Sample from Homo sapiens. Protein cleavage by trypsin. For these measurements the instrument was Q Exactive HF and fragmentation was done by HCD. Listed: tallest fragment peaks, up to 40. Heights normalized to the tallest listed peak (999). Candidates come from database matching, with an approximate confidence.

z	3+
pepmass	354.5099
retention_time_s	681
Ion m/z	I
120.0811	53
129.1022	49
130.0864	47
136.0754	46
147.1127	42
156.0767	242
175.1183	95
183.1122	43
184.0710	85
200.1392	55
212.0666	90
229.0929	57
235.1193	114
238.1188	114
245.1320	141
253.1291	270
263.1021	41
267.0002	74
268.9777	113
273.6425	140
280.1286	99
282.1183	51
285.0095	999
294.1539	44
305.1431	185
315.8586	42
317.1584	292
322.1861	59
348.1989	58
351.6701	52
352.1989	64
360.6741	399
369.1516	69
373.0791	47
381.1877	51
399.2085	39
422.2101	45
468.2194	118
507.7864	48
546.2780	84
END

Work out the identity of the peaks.
y(1): 156.0767
b(2)-NH3: 212.0666
b(2): 229.0929
y(2)-H2O: 235.1193
y(4)(2+): 245.1320
y(2): 253.1291
y(5)(2+): 273.6425
internal SGH: 282.1183
internal GHV: 294.1539
y(6)(2+): 317.1584
y(7)-H2O(2+): 351.6701
y(3): 352.1989
y(7)(2+): 360.6741
internal SSGH: 369.1516
internal SGHV: 381.1877
y(5): 546.2780

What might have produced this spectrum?
NNISSGHVPH - 99%

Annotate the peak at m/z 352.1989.
Peak at m/z 352.1989, assigned y(3): the last 3 residues (VPH), charge 1+.

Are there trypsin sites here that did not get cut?
No site was missed.